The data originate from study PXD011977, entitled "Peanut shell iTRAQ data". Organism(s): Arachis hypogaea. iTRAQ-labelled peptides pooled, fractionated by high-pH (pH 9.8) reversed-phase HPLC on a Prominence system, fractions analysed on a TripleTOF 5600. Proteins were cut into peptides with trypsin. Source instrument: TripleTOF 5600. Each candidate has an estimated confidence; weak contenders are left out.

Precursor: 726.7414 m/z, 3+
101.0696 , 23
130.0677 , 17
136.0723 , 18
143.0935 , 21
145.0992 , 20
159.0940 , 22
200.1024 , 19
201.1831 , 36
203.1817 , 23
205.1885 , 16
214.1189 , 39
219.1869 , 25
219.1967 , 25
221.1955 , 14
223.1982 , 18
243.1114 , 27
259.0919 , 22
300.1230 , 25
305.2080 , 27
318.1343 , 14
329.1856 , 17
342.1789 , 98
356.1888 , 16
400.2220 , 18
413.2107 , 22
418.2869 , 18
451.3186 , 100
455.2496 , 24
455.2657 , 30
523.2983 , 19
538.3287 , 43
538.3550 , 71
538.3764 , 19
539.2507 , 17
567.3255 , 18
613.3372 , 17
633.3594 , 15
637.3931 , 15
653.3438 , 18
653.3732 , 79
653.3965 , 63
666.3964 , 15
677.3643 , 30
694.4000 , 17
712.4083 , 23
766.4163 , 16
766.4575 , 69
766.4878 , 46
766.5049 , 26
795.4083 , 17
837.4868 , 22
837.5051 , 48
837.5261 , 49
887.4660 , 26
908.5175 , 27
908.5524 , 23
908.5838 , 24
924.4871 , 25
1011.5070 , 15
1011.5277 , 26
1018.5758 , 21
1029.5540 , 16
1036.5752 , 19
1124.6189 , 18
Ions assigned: b2 = 214.1189, TES-H2O internal = 300.1230, TES internal = 318.1343, SIQ internal = 329.1856, b3 = 342.1789, QIGT internal = 400.2220, y1 = 451.3186, b4 = 455.2657, y2 = 538.3550, b6 = 613.3372, y3 = 653.3732, b7-H2O = 694.4000, b7 = 712.4083, y4 = 766.4575, y5 = 837.5051, y6 = 908.5524, b9-H2O = 924.4871, b10-H2O = 1011.5070, y7-H2O = 1018.5758, y7 = 1036.5752, b11-H2O = 1124.6189
Peptide: VNQIGTVTESIQAALDSK(itraq8) [0.99]
PTMs: an iTRAQ 8-plex tag on K18
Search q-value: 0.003
Observed mass: 2177.202 Da
Residues whose order the peaks leave open: V1-N2, G5-T6, T8-I11